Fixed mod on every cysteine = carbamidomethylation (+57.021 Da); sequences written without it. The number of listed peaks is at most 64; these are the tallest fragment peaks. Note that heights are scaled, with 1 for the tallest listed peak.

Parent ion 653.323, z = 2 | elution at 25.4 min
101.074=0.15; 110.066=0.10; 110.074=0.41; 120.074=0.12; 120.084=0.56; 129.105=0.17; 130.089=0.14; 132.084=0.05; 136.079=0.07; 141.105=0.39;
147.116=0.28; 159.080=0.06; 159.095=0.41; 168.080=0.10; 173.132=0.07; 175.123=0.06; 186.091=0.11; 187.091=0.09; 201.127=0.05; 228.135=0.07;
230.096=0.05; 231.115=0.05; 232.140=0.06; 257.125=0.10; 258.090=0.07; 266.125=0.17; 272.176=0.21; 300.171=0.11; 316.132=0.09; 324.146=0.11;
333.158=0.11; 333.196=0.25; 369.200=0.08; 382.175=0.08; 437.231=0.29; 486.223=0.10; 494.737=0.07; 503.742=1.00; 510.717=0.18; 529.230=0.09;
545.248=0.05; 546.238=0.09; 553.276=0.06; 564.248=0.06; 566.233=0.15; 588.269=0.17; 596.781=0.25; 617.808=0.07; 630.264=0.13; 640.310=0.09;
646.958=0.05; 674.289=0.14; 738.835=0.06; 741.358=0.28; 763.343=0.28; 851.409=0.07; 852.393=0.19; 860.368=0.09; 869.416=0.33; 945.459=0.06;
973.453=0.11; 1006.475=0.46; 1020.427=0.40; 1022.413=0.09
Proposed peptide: IWHQTSGYWK
Confidence: 99%
Competing matches: nothing close
PTMs: none | Molecular formula: C63H84N16O15 | Measured neutral mass: 1304.631 Da | Order not fixed by the main ion series: G7-Y8, W9-K10
Marked peaks: [(101.074, "Q immonium"), (129.105, "y1-H2O"), (266.125, "internal-HQ"), (272.176, "a2"), (300.171, "b2"), (324.146, "internal-WH"), (333.196, "y2"), (437.231, "b3"), (494.737, "y8-H2O++"), (503.742, "y8++"), (553.276, "y4"), (588.269, "y9-NH3++"), (596.781, "y9++"), (640.310, "y5"), (741.358, "y6"), (851.409, "y7-H2O"), (852.393, "y7-NH3"), (869.416, "y7"), (945.459, "a8"), (973.453, "b8"), (1006.475, "y8")]

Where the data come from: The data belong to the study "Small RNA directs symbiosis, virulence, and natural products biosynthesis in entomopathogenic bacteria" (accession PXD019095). Species of origin: Photorhabdus laumondii. The proteins were cleaved with trypsin. Instrument used: Q Exactive.